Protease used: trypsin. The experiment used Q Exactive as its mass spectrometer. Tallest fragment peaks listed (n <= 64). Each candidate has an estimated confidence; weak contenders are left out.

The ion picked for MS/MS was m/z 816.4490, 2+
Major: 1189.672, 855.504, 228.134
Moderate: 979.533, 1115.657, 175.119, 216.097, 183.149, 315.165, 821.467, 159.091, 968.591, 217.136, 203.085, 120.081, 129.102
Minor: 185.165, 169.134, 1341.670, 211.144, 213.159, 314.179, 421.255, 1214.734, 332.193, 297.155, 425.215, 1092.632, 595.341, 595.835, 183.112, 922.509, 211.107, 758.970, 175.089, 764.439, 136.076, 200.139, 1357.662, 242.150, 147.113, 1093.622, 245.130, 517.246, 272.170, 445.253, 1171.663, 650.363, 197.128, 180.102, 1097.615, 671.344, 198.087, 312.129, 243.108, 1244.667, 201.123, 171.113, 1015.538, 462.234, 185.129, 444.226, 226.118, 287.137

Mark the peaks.
175.119 y1, 445.253 y5, 855.504 y9, 968.591 y10, 1115.657 y11, 1214.734 y12, 203.085 b2, 517.246 b5, 1244.667 b12, 314.179 y3-NH3, 1341.670 b14-NH3, 175.089 a2, 287.137 ASQ internal, 297.155 SQV-H2O internal, 315.165 SQV internal, 462.234 SQVF internal, 120.081 imm F

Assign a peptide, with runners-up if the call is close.
MASQVFIPLTVGGGVR (99%)

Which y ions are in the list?
y1, y5, y9, y10, y11 and y12.